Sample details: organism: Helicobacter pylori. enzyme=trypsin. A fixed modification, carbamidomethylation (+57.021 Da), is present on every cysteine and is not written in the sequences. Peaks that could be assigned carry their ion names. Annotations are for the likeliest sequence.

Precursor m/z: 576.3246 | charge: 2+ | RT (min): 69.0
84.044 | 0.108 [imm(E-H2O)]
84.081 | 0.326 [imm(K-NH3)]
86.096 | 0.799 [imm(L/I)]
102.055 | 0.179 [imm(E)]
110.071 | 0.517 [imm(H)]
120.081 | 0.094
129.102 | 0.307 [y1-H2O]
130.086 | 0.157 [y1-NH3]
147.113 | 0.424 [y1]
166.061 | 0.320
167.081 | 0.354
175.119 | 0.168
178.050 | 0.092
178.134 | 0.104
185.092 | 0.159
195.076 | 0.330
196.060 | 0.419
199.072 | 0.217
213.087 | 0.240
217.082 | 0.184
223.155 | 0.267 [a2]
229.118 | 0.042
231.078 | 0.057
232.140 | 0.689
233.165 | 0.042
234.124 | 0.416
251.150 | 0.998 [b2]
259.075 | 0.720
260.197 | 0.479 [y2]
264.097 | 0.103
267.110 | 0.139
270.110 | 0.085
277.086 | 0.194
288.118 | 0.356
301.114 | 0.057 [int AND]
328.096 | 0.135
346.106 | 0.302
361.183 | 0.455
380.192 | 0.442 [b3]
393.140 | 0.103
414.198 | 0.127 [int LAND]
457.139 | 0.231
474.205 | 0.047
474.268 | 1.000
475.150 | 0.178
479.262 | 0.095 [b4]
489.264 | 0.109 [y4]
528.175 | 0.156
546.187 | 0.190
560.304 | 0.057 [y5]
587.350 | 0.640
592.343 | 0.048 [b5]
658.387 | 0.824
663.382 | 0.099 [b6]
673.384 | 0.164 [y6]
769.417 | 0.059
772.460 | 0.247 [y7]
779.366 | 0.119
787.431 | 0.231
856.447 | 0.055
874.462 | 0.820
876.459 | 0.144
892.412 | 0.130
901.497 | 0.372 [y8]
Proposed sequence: LHEVLANDLK, firm
Chemical formula: C51H86N14O16
Calculated mass: 1150.6346 Da
Matched intensity: 36%
Protein match: Tol-Pal system protein TolB (tolB, O25751)